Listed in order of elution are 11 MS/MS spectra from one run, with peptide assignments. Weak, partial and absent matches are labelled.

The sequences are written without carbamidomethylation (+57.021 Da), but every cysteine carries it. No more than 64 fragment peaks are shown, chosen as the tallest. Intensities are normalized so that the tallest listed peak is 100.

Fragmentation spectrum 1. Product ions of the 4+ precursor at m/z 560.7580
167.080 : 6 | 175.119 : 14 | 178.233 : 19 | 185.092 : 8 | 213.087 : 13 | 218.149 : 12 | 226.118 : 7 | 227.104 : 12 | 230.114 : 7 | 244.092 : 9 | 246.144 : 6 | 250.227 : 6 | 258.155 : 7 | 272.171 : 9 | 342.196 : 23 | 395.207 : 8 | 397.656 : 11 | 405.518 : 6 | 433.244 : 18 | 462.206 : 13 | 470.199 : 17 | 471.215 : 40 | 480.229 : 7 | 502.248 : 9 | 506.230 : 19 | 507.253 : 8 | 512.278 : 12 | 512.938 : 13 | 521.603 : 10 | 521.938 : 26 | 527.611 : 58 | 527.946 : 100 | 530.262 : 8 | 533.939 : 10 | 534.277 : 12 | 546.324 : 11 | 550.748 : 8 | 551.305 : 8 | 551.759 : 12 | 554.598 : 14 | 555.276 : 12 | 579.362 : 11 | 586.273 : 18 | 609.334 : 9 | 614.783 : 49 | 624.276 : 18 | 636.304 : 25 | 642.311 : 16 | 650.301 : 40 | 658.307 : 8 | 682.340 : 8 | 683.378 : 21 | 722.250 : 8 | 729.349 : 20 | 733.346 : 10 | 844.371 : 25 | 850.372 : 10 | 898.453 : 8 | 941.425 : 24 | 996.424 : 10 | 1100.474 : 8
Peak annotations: b4-NH3++ 185.092, internal-GAP 226.118, internal-GEG 244.092, y9-H2O++ 462.206, y9++ 471.215, b11++ 550.748, y5 555.276, b12++ 586.273, b13++ 614.783, y6 642.311, b14++ 650.301, y7 729.349, y8 844.371, y9 941.425
Proposed peptide: KAEGEREGEGGAGAPDSSSFSSK
Match probability: 0.90
Modifications: none
Elemental formula: C90H142N28O39

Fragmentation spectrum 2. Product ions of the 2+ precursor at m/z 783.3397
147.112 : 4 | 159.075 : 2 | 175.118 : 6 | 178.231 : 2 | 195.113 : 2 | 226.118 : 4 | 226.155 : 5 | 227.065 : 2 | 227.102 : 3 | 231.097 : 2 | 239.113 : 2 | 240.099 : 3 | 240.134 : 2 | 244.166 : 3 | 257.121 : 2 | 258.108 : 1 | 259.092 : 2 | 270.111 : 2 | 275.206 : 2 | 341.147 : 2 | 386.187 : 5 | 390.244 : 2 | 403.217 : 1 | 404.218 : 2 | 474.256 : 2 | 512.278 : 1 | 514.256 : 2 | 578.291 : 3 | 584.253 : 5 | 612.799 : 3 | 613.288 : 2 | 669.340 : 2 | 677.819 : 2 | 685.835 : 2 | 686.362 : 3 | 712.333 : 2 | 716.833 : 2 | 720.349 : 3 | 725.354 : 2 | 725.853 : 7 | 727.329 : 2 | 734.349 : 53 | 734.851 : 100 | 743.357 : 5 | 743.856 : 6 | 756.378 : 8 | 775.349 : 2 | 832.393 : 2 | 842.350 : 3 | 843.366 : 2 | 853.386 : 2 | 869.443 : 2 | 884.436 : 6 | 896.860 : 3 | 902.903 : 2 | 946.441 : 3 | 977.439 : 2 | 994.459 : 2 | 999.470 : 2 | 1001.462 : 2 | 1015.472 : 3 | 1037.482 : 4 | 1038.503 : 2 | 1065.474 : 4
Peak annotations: y1 175.118, internal-DQP 341.147, y3-NH3 386.187, y3 403.217, y4 474.256, y10++ 578.291, b5-H3PO4 584.253, y11-H3PO4++ 612.799, p-H3PO4++ 734.349, y7 756.378, y8 884.436, b9-H3PO4 994.459, y9 999.470, b10-H3PO4 1065.474
Proposed peptide: GWS[+79.9663]RDQPGQAPMR
Match probability: 0.99
Modifications: phosphorylation on S3
Elemental formula: C62H97N22O22PS

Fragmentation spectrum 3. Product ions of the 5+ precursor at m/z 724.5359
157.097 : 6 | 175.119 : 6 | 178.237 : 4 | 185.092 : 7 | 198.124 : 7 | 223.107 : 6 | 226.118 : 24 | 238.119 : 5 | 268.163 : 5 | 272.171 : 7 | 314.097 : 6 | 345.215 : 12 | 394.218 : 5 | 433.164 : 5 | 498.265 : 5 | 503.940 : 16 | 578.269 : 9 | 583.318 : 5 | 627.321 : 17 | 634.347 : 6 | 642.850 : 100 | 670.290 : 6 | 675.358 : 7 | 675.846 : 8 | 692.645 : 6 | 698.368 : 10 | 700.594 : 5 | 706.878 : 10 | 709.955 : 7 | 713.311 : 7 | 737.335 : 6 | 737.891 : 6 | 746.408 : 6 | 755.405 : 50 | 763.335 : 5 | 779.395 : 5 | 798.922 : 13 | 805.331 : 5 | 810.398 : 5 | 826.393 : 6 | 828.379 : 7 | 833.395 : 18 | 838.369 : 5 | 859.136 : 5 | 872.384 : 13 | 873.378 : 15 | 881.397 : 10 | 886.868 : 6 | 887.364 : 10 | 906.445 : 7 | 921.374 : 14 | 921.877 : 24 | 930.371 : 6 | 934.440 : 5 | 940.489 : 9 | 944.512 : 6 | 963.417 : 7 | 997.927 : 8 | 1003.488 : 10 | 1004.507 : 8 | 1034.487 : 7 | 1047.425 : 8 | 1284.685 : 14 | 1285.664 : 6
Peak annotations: internal-PS-CO 157.097, internal-PS 185.092, internal-PQ-CO 198.124, internal-PQ 226.118, y3 345.215, b3 394.218, y15+++ 503.940, b5-H3PO4 578.269, y13-NH3++ 634.347, y13++ 642.850, y14-NH3++ 698.368, y14++ 706.878, y15-H2O++ 746.408, y15++ 755.405, y16++ 798.922, b15++ 805.331, b17-H3PO4++ 881.397, b16++ 886.868, b16++ M+1 887.364, b17-H2O++ 921.374, b17-NH3++ 921.877, b17++ 930.371, y10 944.512, y13 1284.685
Proposed peptide: KQHS[+79.9663]DPVCPSHAGAGYSYSPQPSRPGSLGTSPTK
Match probability: 0.60
Also possible: KQHSDPVCPS[+79.9663]HAGAGYSYSPQPSRPGSLGTSPTK [0.25]; KQHSDPVCPSHAGAGY[+79.9663]SYSPQPSRPGSLGTSPTK [0.05]; none of these [0.10]

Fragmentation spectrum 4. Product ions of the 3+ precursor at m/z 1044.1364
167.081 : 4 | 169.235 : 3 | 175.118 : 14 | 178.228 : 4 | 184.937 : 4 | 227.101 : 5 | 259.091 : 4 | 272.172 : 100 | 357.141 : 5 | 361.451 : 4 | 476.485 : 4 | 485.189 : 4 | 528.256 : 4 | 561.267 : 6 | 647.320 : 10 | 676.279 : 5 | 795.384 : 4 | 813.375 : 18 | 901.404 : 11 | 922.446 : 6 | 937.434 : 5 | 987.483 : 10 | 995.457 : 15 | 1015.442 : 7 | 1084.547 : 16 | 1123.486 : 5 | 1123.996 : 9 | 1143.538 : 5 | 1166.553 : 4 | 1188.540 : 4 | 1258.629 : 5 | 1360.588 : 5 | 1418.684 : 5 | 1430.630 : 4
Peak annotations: y1 175.118, y2 272.172, internal-PSGD 357.141, b5 528.256, y5 647.320, y9 987.483, b10-H3PO4 995.457, y10 1084.547, y12 1258.629, b15-H3PO4 1418.684, y14 1430.630
Proposed peptide: AAKPCPTEAS[+79.9663]PPAASPSGDSSPPATAPYDPR
Match probability: 0.45
Also possible: AAKPCPTEASPPAAS[+79.9663]PSGDSSPPATAPYDPR [0.25]; AAKPCPTEASPPAASPSGDSS[+79.9663]PPATAPYDPR [0.10]; AAKPCPT[+79.9663]EASPPAASPSGDSSPPATAPYDPR [0.05]; none of these [0.15]

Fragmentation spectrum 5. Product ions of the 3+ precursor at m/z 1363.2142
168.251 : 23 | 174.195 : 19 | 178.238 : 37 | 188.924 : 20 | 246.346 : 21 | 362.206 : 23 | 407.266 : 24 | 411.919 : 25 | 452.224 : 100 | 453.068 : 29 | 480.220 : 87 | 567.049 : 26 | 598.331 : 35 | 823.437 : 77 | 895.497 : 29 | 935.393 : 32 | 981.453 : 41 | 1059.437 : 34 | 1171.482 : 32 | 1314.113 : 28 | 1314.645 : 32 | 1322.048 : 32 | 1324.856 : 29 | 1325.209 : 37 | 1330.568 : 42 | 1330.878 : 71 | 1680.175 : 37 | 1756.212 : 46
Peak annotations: y4 362.206, b5 480.220, y6 598.331, y9 823.437, b9 935.393, b18++ 1059.437, p-H3PO4+++ 1330.568, y30++ 1756.212
Proposed peptide: AAEAHPQDDHVEEECFHDCSAS[+79.9663]FEEEQPGAHVAGSK
Match probability: 0.35
Also possible: AAEAHPQDDHVEEECFHDCS[+79.9663]ASFEEEQPGAHVAGSK [0.25]; none of these [0.40]

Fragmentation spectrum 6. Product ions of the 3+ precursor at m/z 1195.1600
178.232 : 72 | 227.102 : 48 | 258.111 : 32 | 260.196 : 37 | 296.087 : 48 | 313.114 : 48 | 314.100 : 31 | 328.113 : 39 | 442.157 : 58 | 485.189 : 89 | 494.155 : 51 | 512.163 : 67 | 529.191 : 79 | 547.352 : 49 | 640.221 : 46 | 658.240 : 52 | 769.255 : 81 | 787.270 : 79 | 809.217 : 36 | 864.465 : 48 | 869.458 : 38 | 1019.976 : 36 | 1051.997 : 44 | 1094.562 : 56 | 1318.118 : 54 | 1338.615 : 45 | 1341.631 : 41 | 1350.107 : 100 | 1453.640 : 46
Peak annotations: y2 260.196, b3-H3PO4 328.113, internal-EPEE 485.189, y5 547.352, b6-H3PO4 658.240, b7-H3PO4 787.270, y8 864.465, y10 1094.562, y12 1338.615, y24++ 1350.107
Proposed peptide: ES[+79.9663]ESDQEPEEEIGM[+15.9949]TSEKNDETESTETSVLK
Match probability: 0.55
Also possible: ESES[+79.9663]DQEPEEEIGM[+15.9949]TSEKNDETESTETSVLK [0.35]; none of these [0.10]

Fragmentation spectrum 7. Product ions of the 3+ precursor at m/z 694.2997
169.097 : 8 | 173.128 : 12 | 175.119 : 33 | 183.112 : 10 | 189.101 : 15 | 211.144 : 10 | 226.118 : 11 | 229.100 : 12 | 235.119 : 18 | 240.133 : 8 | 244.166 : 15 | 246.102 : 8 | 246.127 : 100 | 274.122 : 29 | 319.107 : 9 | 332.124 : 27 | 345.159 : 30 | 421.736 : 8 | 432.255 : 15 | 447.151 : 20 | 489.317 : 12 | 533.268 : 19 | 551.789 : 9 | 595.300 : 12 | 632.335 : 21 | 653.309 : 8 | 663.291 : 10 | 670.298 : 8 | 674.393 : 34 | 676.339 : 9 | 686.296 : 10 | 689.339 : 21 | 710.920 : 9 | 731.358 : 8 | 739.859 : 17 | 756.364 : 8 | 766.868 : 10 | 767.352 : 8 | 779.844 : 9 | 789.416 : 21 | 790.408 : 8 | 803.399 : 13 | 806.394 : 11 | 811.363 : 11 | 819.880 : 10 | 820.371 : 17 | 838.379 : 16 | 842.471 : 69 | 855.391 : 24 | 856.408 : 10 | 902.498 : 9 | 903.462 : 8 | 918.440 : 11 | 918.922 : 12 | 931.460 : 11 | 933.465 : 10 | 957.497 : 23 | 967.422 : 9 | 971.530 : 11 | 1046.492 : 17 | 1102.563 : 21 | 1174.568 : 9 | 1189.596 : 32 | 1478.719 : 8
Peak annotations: y1 175.119, a2 246.127, b2 274.122, internal-CTG 319.107, b3 345.159, y4 489.317, y10-H3PO4++ 551.789, y11-H3PO4++ 595.300, y6 674.393, y13-H3PO4++ 689.339, y14-H3PO4++ 739.859, y14-H2O++ 779.844, y7 789.416, y15-H3PO4++ 819.880, y16-H3PO4++ 855.391, y8 902.498, y9-H3PO4 971.530, y10-H3PO4 1102.563, y11-H3PO4 1189.596, y14-H3PO4 1478.719
Proposed peptide: CLACTGMSMS[+79.9663]LDGQSVKR
Match probability: 0.90
Modifications: phosphorylation on S10
Elemental formula: C78H138N25O31PS4

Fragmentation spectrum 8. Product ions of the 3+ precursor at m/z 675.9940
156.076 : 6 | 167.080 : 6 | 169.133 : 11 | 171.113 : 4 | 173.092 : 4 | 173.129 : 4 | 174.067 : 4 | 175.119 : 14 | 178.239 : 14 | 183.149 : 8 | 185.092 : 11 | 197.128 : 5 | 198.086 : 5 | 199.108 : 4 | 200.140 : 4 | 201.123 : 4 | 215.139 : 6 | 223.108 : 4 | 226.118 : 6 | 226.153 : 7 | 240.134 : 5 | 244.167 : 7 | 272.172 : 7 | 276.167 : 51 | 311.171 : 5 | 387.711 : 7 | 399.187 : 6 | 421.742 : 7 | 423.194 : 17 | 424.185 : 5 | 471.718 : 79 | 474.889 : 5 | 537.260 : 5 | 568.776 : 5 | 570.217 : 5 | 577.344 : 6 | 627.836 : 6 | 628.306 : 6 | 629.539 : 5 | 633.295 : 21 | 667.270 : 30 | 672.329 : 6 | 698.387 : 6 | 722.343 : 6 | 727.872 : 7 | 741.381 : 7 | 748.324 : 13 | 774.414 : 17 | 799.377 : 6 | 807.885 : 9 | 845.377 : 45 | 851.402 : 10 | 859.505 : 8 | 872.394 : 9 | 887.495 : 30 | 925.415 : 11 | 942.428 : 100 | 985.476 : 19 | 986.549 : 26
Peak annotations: internal-VP-CO 169.133, internal-TA 173.092, y1 175.119, internal-VP 197.128, internal-LT 215.139, y2 276.167, b7-H3PO4++ 387.711, y7++ 423.194, internal-PPDN 424.185, y8++ 471.718, internal-PDNQD 570.217, y5 633.295, internal-PPDNQD 667.270, y6 748.324, b7-H3PO4 774.414, y7 845.377, b7 872.394, b8-H3PO4 887.495, y8 942.428, b8 985.476
Proposed peptide: KYLTAS[+79.9663]QLVPPDNQDTR
Match probability: 0.75
Also possible: KYLT[+79.9663]ASQLVPPDNQDTR [0.25]

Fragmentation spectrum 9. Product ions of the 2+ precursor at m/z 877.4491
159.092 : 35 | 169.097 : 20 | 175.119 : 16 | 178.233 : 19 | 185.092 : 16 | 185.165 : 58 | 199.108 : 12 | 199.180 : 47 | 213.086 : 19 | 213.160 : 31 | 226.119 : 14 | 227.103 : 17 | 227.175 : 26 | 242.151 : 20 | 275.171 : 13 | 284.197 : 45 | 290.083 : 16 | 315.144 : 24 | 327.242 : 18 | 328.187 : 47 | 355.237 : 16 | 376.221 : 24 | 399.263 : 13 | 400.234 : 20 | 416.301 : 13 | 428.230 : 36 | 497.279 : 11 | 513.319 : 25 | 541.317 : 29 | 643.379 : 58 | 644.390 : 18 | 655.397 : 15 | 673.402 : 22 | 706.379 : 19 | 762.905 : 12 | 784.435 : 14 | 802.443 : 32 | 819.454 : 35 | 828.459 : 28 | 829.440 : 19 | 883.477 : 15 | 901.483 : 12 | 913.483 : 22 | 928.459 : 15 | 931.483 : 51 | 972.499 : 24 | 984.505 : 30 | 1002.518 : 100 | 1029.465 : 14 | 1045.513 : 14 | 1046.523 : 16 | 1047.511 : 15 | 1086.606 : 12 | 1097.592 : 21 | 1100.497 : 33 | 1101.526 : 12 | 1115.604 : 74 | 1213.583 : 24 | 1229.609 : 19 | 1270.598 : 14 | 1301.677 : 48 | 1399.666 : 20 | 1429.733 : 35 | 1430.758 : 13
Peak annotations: Imm-W 159.092, a2 199.180, b2 227.175, internal-LGA 242.151, b3 284.197, internal-GAW 315.144, a4 327.242, b4 355.237, y3 416.301, internal-LGAW 428.230, a5 513.319, b5 541.317, y6-H3PO4 673.402, y7-H3PO4 802.443, p-H3PO4++ 828.459, y8-H3PO4 931.483, y9-H3PO4 1002.518, y8 1029.465, y9 1100.497, y10-H3PO4 1115.604, y10 1213.583, y11-H3PO4 1301.677, y11 1399.666, y13-H3PO4 1429.733
Proposed peptide: ILGAWLAEETSS[+79.9663]LRK
Match probability: 0.65
Also possible: ILGAWLAEETS[+79.9663]SLRK [0.20]; ILGAWLAEET[+79.9663]SSLRK [0.15]

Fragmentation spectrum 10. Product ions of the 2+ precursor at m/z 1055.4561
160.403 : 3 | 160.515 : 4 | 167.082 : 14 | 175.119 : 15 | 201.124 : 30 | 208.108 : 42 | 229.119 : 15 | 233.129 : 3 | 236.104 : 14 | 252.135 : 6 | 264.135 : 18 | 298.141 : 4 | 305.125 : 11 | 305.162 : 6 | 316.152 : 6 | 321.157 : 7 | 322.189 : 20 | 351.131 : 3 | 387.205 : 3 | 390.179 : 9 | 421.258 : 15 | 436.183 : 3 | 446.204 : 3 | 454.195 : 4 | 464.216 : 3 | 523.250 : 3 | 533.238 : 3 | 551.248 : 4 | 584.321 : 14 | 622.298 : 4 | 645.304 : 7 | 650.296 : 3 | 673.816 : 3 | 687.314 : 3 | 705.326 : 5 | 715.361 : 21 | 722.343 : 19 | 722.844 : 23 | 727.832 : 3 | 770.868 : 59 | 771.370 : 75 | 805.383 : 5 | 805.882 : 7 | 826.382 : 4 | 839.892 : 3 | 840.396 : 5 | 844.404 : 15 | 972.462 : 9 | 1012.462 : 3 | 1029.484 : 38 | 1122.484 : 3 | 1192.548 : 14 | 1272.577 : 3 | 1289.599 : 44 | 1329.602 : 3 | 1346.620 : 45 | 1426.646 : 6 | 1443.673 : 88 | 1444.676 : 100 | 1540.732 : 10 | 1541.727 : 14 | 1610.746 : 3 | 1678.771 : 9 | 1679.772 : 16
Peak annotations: y1 175.119, a2 201.124, b2 229.119, internal-PPG 252.135, b3-H2O 298.141, y2-NH3 305.162, b3 316.152, y2 322.189, y3 421.258, internal-PYGQ 446.204, y4 584.321, y10++ 645.304, y11++ 673.816, y5 715.361, y12++ 722.343, y12++ M+1 722.844, y13++ 770.868, y13++ M+1 771.370, y14-H3PO4++ 805.383, y14-H3PO4++ M+1 805.882, y6 844.404, y7 972.462, y8-NH3 1012.462, y8 1029.484, y9 1192.548, y10-NH3 1272.577, y10 1289.599, y11-NH3 1329.602, y11 1346.620, y12-NH3 1426.646, y12 1443.673, y12 M+1 1444.676, y13 1540.732, y13 M+1 1541.727
Proposed peptide: DLSSS[+79.9663]PPGPYGQEMYVFR
Match probability: 0.80
Also possible: DLSS[+79.9663]SPPGPYGQEMYVFR [0.15]

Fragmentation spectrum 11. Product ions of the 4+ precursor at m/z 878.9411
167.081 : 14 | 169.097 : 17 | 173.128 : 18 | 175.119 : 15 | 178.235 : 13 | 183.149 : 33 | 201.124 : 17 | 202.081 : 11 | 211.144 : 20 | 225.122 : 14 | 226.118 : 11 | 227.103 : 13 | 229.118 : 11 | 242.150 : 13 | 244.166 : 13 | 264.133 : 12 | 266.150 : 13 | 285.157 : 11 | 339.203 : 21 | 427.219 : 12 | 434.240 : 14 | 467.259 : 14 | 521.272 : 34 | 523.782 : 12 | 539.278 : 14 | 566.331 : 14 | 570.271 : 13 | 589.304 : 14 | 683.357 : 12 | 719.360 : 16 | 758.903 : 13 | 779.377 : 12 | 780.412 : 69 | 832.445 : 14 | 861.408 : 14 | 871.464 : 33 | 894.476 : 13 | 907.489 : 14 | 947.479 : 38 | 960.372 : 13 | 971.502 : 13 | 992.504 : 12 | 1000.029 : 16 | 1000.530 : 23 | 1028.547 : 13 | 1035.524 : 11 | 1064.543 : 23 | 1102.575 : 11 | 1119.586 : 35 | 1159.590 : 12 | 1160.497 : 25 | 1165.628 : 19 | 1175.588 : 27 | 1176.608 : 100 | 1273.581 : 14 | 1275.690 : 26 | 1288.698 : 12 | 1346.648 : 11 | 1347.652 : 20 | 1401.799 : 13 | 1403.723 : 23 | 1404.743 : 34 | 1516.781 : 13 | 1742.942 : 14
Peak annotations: b2-H3PO4 169.097, y1 175.119, internal-PL-CO 183.149, internal-LD-CO 201.124, internal-GGS 202.081, internal-PL 211.144, internal-PE 227.103, internal-LD 229.118, internal-LQ 242.150, b3-H3PO4 266.150, internal-GAVG 285.157, internal-PLQ 339.203, internal-PTLD 427.219, b5-H3PO4 434.240, internal-PLQGA 467.259, b6-H3PO4 521.272, internal-PLQGAV 566.331, y6 570.271, y7 683.357, b8-H3PO4 719.360, y8 780.412, b9-H3PO4 832.445, y18++ 871.464, b10-H3PO4 947.479, y20++ 971.502, y21++ 1000.029, y21++ M+1 1000.530, y22++ 1035.524, y11-NH3 1102.575, y11 1119.586, y12-NH3 1159.590, b12-H3PO4 1175.588, y12 1176.608, b12 1273.581, y13 1275.690, b13-H3PO4 1288.698, y15 1403.723
Proposed peptide: VS[+79.9663]PPASPTLDVELGAGEAPLQGAVGPELPLGGSHGR
Match probability: 0.85
Also possible: VSPPAS[+79.9663]PTLDVELGAGEAPLQGAVGPELPLGGSHGR [0.10]
Modifications: phosphorylation on S2
Elemental formula: C150H243N42O53P

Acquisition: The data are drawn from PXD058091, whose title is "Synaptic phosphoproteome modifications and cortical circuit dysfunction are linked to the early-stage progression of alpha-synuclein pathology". This one is from Mus musculus. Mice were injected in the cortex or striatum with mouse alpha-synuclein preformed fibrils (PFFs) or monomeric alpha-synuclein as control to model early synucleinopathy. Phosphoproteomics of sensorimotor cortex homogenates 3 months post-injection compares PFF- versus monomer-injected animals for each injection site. Cortex homogenized in ammonium bicarbonate with inhibitors, acetone precipitated, reduced/alkylated (iodoethanol), barocycler trypsin digestion, C18 desalting, PolyMAC phosphopeptide enrichment; nanoLC C18 160-min gradient, Orbitrap Fusion Lumos DDA HCD. Recorded for this sample: strain: C57; material: sensorimotor cortex homogenate; treatment: alpha-synuclein preformed fibrils; time: 3 months post-injection; extract: phosphopeptide enrichment (PolyMAC). The protein sample was treated with trypsin for digestion. Acquisition: HCD on Orbitrap Fusion Lumos.